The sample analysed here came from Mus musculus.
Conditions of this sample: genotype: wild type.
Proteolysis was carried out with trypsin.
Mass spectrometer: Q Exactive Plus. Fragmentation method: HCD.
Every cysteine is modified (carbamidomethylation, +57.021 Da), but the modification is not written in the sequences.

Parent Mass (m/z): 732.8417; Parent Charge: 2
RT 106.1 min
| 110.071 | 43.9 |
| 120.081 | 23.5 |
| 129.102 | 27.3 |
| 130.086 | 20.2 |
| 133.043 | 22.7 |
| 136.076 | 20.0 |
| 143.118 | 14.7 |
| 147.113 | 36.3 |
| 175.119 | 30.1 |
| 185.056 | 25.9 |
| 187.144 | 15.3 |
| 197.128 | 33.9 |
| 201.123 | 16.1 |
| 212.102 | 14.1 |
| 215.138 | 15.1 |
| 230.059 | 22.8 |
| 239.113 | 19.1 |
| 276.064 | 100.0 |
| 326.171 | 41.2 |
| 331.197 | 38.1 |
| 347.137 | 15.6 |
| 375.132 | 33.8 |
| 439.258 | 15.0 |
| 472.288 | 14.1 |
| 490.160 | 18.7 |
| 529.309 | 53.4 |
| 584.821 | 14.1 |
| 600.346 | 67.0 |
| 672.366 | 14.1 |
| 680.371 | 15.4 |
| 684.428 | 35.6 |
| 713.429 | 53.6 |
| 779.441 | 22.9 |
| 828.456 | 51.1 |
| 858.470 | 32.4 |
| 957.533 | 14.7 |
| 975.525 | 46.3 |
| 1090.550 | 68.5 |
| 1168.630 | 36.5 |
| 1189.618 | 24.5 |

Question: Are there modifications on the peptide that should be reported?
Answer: No, there is none to report.

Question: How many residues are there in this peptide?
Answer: 13 residues long.

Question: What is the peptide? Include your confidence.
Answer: CDVDFDIAGPSIR
Certainty: near certain

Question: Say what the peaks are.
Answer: 120.08 (F immonium); 133.04 (a1); 175.12 (y1); 201.12 (internal SI); 276.06 (b2); 347.14 (a3); 375.13 (b3); 472.29 (y4); 490.16 (b4); 529.31 (y5); 600.35 (y6); 713.43 (y7); 828.46 (y8); 975.53 (y9); 1090.55 (y10); 1189.62 (y11)

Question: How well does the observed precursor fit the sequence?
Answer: Theoretical m/z = 732.8430, thus error = -1.8 ppm.

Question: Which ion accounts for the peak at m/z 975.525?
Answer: For m/z 975.525, the assignment is y9: the last 9 residues (FDIAGPSIR), charge 1+.

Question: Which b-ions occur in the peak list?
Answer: b2, b3 and b4.